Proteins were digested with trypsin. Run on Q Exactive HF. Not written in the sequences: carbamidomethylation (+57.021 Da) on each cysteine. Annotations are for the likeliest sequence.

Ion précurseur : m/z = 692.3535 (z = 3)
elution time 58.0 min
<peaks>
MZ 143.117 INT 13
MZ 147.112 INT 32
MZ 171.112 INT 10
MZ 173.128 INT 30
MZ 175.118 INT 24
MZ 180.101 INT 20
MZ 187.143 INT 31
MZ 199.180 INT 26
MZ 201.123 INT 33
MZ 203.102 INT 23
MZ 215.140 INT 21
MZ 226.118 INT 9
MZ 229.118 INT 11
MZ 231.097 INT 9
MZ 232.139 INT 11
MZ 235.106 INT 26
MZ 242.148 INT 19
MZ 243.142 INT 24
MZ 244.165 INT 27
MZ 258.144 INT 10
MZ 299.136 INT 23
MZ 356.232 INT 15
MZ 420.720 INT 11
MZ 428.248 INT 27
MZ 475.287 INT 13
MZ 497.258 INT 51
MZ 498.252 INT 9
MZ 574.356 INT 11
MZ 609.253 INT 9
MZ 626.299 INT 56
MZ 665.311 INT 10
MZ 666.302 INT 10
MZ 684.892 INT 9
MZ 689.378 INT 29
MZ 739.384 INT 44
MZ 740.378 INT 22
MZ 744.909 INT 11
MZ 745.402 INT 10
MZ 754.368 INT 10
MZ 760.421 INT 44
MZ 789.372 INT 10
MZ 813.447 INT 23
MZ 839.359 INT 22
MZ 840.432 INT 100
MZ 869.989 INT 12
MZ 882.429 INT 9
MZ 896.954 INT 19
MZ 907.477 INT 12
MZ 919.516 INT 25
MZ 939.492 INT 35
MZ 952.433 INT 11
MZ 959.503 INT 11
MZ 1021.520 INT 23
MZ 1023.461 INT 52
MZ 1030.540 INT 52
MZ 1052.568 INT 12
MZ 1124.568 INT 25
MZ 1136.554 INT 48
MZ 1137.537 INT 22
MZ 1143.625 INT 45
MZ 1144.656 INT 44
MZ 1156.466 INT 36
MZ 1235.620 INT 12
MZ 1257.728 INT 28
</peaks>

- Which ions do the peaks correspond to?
  * 175.118 = y1
* 203.102 = a2
* 231.097 = b2
* 420.720 = y7^2
* 497.258 = y4
* 626.299 = y5
* 739.384 = y6
* 839.359 = b7
* 840.432 = y7
* 939.492 = y8
* 952.433 = b8
* 1023.461 = b9
* 1052.568 = y9
* 1136.554 = b10
* 1235.620 = b11

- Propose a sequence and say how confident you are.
  TEDEIHNIALVTLEGHQR (prob. 99%)

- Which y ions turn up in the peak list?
  y1, y4, y5, y6, y7, y8 and y9.

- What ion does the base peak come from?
  mz=840.432; ion=y7; description=the last 7 residues (TLEGHQR), charge 1+

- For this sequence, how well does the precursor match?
  From the calculated m/z, 692.3554, an error of -2.7 ppm follows.

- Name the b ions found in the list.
  b2, b7, b8, b9, b10 and b11.